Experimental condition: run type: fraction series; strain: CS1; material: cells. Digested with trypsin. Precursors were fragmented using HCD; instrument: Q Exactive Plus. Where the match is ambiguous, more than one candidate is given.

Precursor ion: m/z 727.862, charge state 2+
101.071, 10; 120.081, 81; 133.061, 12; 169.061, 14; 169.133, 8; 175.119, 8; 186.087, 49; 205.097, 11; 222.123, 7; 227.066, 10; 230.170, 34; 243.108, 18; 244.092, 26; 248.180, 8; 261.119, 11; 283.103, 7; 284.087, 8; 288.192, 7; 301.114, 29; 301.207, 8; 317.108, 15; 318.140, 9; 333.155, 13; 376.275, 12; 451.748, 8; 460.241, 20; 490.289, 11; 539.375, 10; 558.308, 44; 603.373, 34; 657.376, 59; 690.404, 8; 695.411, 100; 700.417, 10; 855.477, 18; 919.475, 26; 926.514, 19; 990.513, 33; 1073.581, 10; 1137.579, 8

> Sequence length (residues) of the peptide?
Residues: 11.

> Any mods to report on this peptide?
Yes; a TMT 6/10/11-plex tag on the N-terminus and oxidation on M1.

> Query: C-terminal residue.
Asparagine, i.e. N.

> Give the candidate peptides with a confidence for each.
{"(tmt)-M(ox)LISNDAFGQN": "confident, 99%"}

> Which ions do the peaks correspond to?
imm F 120.081, b3 603.373, whole tag 230.170, b7 990.513, y3-NH3 301.114, y2-NH3 244.092, b6 919.475, b7-CH4SO 926.514, y2-H2O 243.108, b6-CH4SO 855.477, SND internal 317.108, FGQ internal 333.155, y1 133.061, b2 490.289, y2 261.119, b8-CH4SO 1073.581, imm Q 101.071, b3-CH4SO 539.375, y3 318.140, b8 1137.579, b4 690.404

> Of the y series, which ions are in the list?
y1, y2 and y3.

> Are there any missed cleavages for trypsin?
Zero.

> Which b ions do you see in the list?
b2, b3, b4, b6, b7 and b8.

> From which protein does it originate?
FprA family A-type flavoprotein (DQK91_13865, A0A6P1ZEH7), residues 162 to 172.